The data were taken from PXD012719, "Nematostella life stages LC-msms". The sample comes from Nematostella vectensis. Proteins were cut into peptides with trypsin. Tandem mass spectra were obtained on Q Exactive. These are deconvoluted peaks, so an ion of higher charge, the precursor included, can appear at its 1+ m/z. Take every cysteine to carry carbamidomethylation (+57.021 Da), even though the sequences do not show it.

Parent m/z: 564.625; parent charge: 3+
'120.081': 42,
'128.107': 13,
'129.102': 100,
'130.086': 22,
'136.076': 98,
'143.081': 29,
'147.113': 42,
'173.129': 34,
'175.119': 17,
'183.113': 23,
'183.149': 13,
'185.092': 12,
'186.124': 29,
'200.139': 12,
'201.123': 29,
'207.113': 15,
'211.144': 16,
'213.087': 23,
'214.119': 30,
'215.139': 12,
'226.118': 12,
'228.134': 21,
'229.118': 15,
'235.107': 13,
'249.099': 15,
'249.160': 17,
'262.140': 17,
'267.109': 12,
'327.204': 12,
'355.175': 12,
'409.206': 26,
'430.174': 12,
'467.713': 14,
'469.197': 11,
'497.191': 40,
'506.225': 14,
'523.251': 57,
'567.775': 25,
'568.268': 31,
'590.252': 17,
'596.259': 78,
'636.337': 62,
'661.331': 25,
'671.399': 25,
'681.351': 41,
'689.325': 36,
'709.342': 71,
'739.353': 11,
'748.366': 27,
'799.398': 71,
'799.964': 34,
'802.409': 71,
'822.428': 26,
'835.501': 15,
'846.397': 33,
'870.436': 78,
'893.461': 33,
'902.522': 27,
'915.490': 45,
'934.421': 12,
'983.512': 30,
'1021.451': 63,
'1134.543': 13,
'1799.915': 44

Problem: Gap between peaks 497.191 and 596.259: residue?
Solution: The difference is 99.068, which corresponds to valine (V), residue mass 99.068.

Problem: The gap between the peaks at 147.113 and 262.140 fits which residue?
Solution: The distance between the peaks is 115.027, which fits the residue mass of aspartate (D), 115.027.

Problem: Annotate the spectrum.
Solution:
m/z 147.113: y1 +K
m/z 262.140: y2 +D
m/z 409.206: y3 +F
m/z 523.251: y4 +N
m/z 636.337: y5 +L
m/z 799.398: y6 +Y
m/z 870.436: y7 +A
m/z 983.512: y8 +L
m/z 497.191: b4
m/z 249.099: b4 2+
m/z 596.259: b5 +V
m/z 709.342: b6 +I
m/z 355.175: b6 2+
m/z 822.428: b7 +L
m/z 893.461: b8 +A
m/z 129.102: y1-H2O
m/z 130.086: y1-NH3
m/z 506.225: y4-NH3
m/z 802.409: y13-NH3 2+
m/z 469.197: a4
m/z 568.268: a5
m/z 681.351: a6
m/z 200.139: internal LN-CO
m/z 207.113: internal AY-CO
m/z 228.134: internal LN
m/z 235.107: internal AY
m/z 120.081: F immonium
m/z 136.076: Y immonium

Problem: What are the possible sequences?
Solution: ACQHVILAYLNFDK 99%

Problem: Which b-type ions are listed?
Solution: b4, b5, b6, b7 and b8.

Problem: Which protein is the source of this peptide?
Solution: Vitellogenin (NEMVEDRAFT_v1g205229, A7S177), residues 577 to 590.

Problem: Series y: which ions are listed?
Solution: y1, y2, y3, y4, y5, y6, y7 and y8.